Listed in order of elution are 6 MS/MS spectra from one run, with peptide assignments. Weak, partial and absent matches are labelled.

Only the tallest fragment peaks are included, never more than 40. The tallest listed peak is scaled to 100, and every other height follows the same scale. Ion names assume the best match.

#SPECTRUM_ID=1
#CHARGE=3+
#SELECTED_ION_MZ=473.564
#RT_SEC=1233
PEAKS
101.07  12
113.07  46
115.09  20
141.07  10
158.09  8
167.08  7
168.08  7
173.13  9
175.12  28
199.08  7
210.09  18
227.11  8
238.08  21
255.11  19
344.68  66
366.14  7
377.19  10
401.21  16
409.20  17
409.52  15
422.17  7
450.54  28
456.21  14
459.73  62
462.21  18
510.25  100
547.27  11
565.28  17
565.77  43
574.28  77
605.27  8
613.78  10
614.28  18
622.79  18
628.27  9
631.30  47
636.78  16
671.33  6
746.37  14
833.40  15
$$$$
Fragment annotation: 175.12 = y1 +R, 401.21 = y3 +PE, 344.68 = y5^2 +MR, 409.20 = y6^2 +E, 459.73 = y7^2 +T, 510.25 = y8^2 +T, 574.28 = y9^2 +Q, 622.79 = b10^2, 158.09 = y1-NH3, 671.33 = y5-NH3, 565.28 = y9-H2O^2, 565.77 = y9-NH3^2, 255.11 = b2-NH3, 613.78 = b10-H2O^2, 614.28 = b10-NH3^2, 101.07 = imm. Q
First choice: RN(deam)QTTEMRPER
Confidence in the match: 85%
Lower-ranked matches: R(cit)NQTTEMRPER (10%)
Modifications: deamidation on N2; Organism: Homo sapiens; Precursor neutral mass: 1417.670 Da

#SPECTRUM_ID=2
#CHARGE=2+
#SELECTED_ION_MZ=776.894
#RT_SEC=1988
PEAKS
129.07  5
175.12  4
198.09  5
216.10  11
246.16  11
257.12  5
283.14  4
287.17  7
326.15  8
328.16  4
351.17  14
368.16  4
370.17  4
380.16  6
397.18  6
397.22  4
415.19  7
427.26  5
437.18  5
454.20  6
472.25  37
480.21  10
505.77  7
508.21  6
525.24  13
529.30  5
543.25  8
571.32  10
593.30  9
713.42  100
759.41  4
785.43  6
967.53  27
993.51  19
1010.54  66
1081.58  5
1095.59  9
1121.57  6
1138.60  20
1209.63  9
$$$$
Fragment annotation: 175.12 = y1 +R, 246.16 = y2 +A, 472.25 = y4 +PE, 571.32 = y5 +V, 785.43 = y7 +GR(cit), 1010.54 = y9 +PQ, 505.77 = y9^2, 1081.58 = y10 +A, 1138.60 = y11 +G, 1209.63 = y12 +A, 129.07 = b2 +GA, 216.10 = b3 +S, 415.19 = b5 +QA, 543.25 = b7 +GA, 993.51 = y9-NH3, 1121.57 = y11-NH3, 198.09 = b3-H2O, 326.15 = b4-H2O, 397.18 = b5-H2O, 454.20 = b6-H2O, 525.24 = b7-H2O, 257.12 = int QAG, 283.14 = int PQG, 328.16 = int QAGA
First choice: GASQAGAPQGR(cit)VPEAR
Confidence in the match: 90%
Lower-ranked matches: GASQAGAPQ(deam)GRVPEAR (5%)
Modifications: citrullination on R11; Organism: Homo sapiens; Precursor neutral mass: 1551.773 Da

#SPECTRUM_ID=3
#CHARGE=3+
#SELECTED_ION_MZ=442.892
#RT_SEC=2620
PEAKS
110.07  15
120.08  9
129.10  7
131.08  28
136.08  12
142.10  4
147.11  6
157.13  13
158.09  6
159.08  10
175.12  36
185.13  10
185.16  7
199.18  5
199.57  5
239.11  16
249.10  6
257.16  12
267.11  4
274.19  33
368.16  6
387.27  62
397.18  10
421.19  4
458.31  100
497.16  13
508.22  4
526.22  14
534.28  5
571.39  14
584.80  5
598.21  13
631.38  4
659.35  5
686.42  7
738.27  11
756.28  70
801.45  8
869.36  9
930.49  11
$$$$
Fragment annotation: 175.12 = y1 +R, 274.19 = y2 +V, 387.27 = y3 +L, 458.31 = y4 +A, 571.39 = y5 +I, 686.42 = y6 +D, 801.45 = y7 +N(deam), 930.49 = y8 +E, 534.28 = y9^2 +H, 584.80 = y10^2 +T, 159.08 = b2 +SA, 397.18 = b4 +TH, 526.22 = b5 +E, 756.28 = b7 +N(deam)D, 869.36 = b8 +I, 158.09 = y1-NH3, 257.16 = y2-NH3, 508.22 = b5-H2O, 738.27 = b7-H2O, 131.08 = a2, 157.13 = int IA-CO, 185.13 = int IA, 239.11 = int TH, 249.10 = int HE-H2O, 267.11 = int HE, 368.16 = int THE, 497.16 = int HEN(deam)D, 110.07 = imm. H
First choice: SATHEN(deam)DIALVR
Confidence in the match: 99%
Modifications: deamidation on N6; Organism: Homo sapiens; Precursor neutral mass: 1325.654 Da

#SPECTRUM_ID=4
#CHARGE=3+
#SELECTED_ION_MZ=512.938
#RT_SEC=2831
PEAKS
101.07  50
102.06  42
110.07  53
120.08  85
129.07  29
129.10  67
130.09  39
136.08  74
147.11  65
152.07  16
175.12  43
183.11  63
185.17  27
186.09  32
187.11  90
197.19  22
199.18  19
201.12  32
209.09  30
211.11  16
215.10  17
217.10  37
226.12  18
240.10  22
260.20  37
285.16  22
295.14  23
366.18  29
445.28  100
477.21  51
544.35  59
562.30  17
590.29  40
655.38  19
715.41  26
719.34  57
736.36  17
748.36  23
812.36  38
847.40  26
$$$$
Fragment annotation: 147.11 = y1 +K, 260.20 = y2 +L, 445.28 = y4 +GQ, 544.35 = y5 +V, 736.36 = b6, 129.10 = y1-H2O, 130.09 = y1-NH3, 655.38 = y6-NH3, 211.11 = b2-NH3, 477.21 = b4-NH3, 590.29 = b5-NH3, 719.34 = b6-NH3, 847.40 = b7-H2O, 101.07 = a1, 186.09 = int GQ, 285.16 = int QVG, 366.18 = int VEH, 102.06 = imm. E, 110.07 = imm. H
First choice: QVEHLEQ(deam)QVGQLK
Confidence in the match: 50%
Lower-ranked matches: Q(deam)VEHLEQQVGQLK (30%); QVEHLEQQ(deam)VGQLK (10%)
Organism: Homo sapiens; Precursor neutral mass: 1535.792 Da

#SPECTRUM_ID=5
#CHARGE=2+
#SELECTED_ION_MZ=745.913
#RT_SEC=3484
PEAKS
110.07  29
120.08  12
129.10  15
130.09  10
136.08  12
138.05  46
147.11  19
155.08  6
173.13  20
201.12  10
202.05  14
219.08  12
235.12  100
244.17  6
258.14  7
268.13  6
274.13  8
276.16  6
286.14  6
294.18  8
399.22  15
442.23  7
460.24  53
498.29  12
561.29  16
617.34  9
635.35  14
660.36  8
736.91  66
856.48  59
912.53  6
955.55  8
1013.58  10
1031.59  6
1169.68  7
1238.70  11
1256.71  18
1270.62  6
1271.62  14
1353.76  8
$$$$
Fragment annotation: 147.11 = y1 +K, 276.16 = y2 +E, 460.24 = y4 +PS, 561.29 = y5 +T, 660.36 = y6 +V, 856.48 = y8 +PV, 955.55 = y9 +V, 1169.68 = y11 +TL, 1256.71 = y12 +S, 1353.76 = y13 +P, 235.12 = b2 +HP, 635.35 = b6, 1031.59 = b10, 129.10 = y1-H2O, 130.09 = y1-NH3, 258.14 = y2-H2O, 442.23 = y4-H2O, 1238.70 = y12-H2O, 617.34 = b6-H2O, 912.53 = b9-H2O, 1013.58 = b10-H2O, 736.91 = precursor-H2O^2, 173.13 = int VT-CO, 201.12 = int VT, 268.13 = int PST-H2O, 286.14 = int PST, 399.22 = int PSTL, 498.29 = int PSTLV, 110.07 = imm. H
First choice: HPSTLVPVVTPSEK
Confidence in the match: 99%
Modifications: none; Organism: Homo sapiens; Precursor neutral mass: 1489.811 Da

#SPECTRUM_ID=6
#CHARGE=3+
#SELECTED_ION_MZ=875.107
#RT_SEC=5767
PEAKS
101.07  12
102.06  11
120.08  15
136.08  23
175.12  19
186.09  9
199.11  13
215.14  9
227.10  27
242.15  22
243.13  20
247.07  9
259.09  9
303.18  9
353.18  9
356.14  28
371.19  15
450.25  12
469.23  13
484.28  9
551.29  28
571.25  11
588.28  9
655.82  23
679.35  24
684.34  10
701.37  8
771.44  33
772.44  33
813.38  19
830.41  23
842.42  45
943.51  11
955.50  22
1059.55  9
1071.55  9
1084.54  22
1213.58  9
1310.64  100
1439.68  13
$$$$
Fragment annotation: 175.12 = y1 +R, 303.18 = y2 +Q, 450.25 = y3 +F, 551.29 = y4 +T, 679.35 = y5 +Q, 842.42 = y6 +Y, 955.50 = y7 +L, 1084.54 = y8 +E, 1213.58 = y9 +E, 1310.64 = y10 +P, 655.82 = y10^2, 1439.68 = y11 +E, 247.07 = b2 +MD, 588.28 = b5 +R(cit)AL, 701.37 = b6 +L, 830.41 = b7 +E, 1071.55 = b9 +LQ, 571.25 = b5-NH3, 684.34 = b6-NH3, 813.38 = b7-NH3, 199.11 = int EP-CO, 215.14 = int LE-CO, 227.10 = int EP, 242.15 = int LQ, 243.13 = int LE, 259.09 = int EE, 353.18 = int ELQ-H2O, 356.14 = int EPE, 371.19 = int ELQ, 469.23 = int LEPE, 484.28 = int LELQ, 101.07 = imm. Q, 102.06 = imm. E, 120.08 = imm. F, 136.08 = imm. Y
First choice: MDR(cit)ALLELQLEPEELYQTFQR
Confidence in the match: 99%
Modifications: citrullination on R3; Organism: Homo sapiens; Precursor neutral mass: 2622.299 Da

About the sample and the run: Taxonomy: Homo sapiens. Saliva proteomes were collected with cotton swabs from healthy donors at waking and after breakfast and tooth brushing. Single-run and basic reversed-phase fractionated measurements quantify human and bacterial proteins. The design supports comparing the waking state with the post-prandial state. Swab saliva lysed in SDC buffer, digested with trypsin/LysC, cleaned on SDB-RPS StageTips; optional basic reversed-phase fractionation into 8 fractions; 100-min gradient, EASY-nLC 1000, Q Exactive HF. Recorded for this sample: material: saliva; clinical group: healthy; fraction: 5. The protease used was trypsin. Precursor fragmentation: HCD.